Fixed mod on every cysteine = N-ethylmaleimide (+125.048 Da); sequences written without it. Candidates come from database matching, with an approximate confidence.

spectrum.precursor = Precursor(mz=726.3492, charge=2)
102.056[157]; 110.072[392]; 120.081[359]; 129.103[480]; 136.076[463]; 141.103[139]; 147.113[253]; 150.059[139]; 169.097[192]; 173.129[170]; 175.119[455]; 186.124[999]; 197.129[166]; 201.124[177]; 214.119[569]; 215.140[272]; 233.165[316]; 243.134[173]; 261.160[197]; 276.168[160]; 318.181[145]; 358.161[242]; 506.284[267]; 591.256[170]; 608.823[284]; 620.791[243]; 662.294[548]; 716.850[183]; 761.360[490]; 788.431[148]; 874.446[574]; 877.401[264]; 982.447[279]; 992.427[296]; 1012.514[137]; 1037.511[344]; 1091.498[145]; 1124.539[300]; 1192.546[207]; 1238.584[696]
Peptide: NVNSYLVATCSR (99%)
Precursor mass error: -2.5 ppm
Intensity explained: 46%
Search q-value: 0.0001
Measured neutral mass: 1450.684 Da
Order taken from the database: N1-V2, T9-S11
Annotation: 175.12 (y(1)), 591.26 (y(4)), 662.29 (y(5)), 761.36 (y(6)), 874.45 (y(7)), 1037.51 (y(8)), 1124.54 (y(9)), 1238.58 (y(10)), 214.12 (b(2)), 186.12 (a(2)), 136.08 (Y immonium)

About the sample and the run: Derived from Drosophila melanogaster. Proteins were proteolysed with trypsin. The fragmentation method was HCD, and the measurements were made on Q Exactive Plus.